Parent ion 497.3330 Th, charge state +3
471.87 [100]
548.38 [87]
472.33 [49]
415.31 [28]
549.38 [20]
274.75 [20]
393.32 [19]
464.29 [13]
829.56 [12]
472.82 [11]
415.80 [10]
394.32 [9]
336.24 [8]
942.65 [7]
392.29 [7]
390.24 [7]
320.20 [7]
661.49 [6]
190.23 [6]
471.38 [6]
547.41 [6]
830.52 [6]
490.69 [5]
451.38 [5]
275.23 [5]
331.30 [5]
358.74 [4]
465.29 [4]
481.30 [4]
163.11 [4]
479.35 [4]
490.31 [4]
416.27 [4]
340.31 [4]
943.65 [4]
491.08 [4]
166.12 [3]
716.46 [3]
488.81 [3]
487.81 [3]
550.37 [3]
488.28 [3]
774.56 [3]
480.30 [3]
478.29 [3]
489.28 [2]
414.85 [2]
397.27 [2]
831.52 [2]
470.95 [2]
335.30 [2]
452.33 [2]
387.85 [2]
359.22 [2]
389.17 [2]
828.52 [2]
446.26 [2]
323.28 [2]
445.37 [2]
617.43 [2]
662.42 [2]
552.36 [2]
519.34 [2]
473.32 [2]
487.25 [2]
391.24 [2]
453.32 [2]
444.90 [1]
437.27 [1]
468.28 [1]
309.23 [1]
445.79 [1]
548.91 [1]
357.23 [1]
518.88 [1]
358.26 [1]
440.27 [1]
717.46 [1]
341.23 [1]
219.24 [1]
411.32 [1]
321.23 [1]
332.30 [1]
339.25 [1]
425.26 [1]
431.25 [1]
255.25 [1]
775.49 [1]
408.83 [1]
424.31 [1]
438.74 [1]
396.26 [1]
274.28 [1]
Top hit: [iTRAQ8plex]-RSLLPAPK[iTRAQ8plex]
Posterior probability: 0.70
Observed mass: 1488.977 Da
Ion assignments: 451.38 y1 | 716.46 y4 | 358.74 y4^2 | 829.56 y5 | 415.31 y5^2 | 661.49 b3 | 331.30 b3^2 | 774.56 b4 | 274.75 b2^2 or y2^2 | 471.87 y6^2 or b6^2 | 548.38 y2 or b2 | 452.33 y1 13C | 662.42 b3 13C | 717.46 y4 13C | 775.49 b4 13C | 830.52 y5 13C

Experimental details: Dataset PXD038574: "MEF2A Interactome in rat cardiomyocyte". Biological source: Rattus norvegicus. The sample: strain: Sprague Dawley; material: primary neonatal cardiomyocytes; treatment: anti-Flag immunoprecipitation; medium: DMEM/F12 with 10% fetal bovine serum; mixed conditions: 3 Flag-MEF2A transfected and 3 non-transfected control IPs. Proteolytic enzyme: trypsin. Spectra were acquired by CID fragmentation; the instrument was Orbitrap Fusion. Fragment masses are of low resolution, good to about 0.5 m/z.